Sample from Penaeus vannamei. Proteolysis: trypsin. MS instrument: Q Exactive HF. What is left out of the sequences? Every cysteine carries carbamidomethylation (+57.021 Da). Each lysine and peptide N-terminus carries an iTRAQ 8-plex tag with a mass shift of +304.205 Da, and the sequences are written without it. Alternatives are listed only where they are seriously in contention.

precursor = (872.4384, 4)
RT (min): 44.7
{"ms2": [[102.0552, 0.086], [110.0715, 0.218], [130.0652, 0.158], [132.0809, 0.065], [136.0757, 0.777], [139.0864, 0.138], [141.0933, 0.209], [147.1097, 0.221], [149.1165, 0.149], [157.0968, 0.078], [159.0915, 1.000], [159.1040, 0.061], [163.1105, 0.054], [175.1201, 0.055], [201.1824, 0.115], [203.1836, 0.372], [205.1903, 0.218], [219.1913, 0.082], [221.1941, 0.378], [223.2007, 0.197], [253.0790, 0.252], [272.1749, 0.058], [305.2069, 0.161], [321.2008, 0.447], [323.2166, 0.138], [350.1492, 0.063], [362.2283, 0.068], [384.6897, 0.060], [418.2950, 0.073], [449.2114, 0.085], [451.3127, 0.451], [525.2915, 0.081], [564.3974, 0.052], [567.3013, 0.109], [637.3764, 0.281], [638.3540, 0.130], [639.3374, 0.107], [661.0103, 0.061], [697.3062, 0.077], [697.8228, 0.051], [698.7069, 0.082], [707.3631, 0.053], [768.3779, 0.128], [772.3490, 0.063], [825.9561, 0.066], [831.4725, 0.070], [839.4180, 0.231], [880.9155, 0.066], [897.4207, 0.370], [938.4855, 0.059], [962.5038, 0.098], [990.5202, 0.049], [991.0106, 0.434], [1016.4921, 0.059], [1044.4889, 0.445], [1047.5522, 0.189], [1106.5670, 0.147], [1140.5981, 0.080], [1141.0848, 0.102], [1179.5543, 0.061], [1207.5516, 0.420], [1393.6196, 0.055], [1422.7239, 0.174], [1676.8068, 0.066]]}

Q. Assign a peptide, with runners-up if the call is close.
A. GYNEEFYWLGGTDEEKEGHWK
Confidence: 99%
Next best: none found

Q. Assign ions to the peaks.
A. {"102.0552": "imm E", "110.0715": "imm H", "136.0757": "imm Y", "159.0915": "imm W", "350.1492": "YW internal", "362.2283": "b1", "451.3127": "y1", "525.2915": "b2", "639.3374": "b3", "661.0103": "y12+++", "698.7069": "y13+++", "768.3779": "b4", "825.9561": "y8++", "831.4725": "y4", "897.4207": "b5", "962.5038": "y11++", "991.0106": "y12++", "1016.4921": "a6", "1044.4889": "b6", "1047.5522": "y13++", "1140.5981": "y14++", "1179.5543": "a7", "1207.5516": "b7", "1393.6196": "b8"}